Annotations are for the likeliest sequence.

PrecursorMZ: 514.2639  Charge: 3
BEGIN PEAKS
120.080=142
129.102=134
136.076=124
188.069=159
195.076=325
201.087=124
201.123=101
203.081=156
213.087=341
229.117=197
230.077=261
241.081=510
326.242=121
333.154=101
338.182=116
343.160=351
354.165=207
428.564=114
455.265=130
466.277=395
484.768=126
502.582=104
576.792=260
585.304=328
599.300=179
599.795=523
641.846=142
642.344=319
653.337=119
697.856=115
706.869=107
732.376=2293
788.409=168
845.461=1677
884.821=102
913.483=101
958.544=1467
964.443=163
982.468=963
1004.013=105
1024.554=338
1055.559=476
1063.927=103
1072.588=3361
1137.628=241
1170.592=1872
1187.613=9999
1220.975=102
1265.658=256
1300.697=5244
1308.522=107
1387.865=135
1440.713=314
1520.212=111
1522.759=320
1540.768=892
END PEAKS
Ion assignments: 338.182 = y2 +RY; 466.277 = y3 +K; 732.376 = y5 +HE; 845.461 = y6 +L; 958.544 = y7 +L; 1072.588 = y8 +N; 1187.613 = y9 +D; 1300.697 = y10 +L; 241.081 = b2 +[Gln->pyro-Glu]-QE; 354.165 = b3 +L; 1055.559 = y8-NH3; 1170.592 = y9-NH3; 585.304 = y9-H2O++; 641.846 = y10-H2O++; 642.344 = y10-NH3++; 213.087 = a2; 1540.768 = parent; 201.123 = internal LD-CO; 229.117 = internal LD; 230.077 = internal DN; 343.160 = internal LDN; 136.076 = immonium Y
Peptide matches:
1. [Gln->pyro-Glu]-QELDNLLHEKRY | 0.99
Modified residues: cyclisation to pyroglutamate on the N-terminus; Molecular formula: C68H105N19O22; Theoretical neutral mass: 1539.7682 Da; Precursor error: +1.1 ppm; Intensity explained: 82%; Bond coverage: 8 of 11; Protein match: Transducin beta-like protein 3 (TBL3, Q12788); Location: 655-666; Protein's organism: Homo sapiens; Precursor neutral mass: 1539.770 Da; Residues whose order the peaks leave open: Q1-E2, H8-E9, R11-Y12

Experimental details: Organism(s): Homo sapiens. Conditions of this sample: strain: C8166; material: T cell line cells; treatment: HIV-1 IIIB infection; extract: HLA class I-bound peptides (W6/32 immunoprecipitation). Protease digestion: not performed. Run on Orbitrap Fusion Lumos.